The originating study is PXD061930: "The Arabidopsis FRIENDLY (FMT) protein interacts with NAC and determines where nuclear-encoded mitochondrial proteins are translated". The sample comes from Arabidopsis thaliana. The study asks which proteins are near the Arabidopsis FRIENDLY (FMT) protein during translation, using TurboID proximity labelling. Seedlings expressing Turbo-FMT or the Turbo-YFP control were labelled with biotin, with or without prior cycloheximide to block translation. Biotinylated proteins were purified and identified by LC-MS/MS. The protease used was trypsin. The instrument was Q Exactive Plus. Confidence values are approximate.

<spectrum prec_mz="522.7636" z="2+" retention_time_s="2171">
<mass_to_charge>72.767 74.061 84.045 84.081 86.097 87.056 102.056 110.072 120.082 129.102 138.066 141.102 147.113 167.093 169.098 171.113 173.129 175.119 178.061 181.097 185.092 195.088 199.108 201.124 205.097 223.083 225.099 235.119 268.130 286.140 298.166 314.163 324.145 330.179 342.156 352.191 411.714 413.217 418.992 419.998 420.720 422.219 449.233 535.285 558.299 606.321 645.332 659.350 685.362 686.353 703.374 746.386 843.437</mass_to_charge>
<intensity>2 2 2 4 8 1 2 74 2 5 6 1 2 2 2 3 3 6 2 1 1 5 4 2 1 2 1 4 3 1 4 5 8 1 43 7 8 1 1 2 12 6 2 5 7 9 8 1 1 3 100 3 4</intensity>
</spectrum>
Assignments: 175.119 (y1 +R); 535.285 (y5); 606.321 (y6 +A); 703.374 (y7 +P); 352.191 (y7++); 420.720 (y8++ +H); 449.233 (y9++ +G); 205.097 (b2 +FG); 342.156 (b3 +H); 330.179 (y3-NH3); 685.362 (y7-H2O); 686.353 (y7-NH3); 411.714 (y8-H2O++); 324.145 (b3-H2O); 314.163 (a3); 141.102 (int. PA-CO); 167.093 (int. GH-CO); 169.098 (int. PA); 195.088 (int. GH); 235.119 (int. HP); 74.061 (immonium T); 110.072 (immonium H); 120.082 (immonium F)
Assignment: FGHPASTATR (prob. 99%)
PTMs: none; Formula: C45H69N15O14; Theoretical neutral mass: 1043.5148 Da; Explained intensity: 76%; Peptide ends: one end was not made by the enzyme; Order taken from the database: S6-T9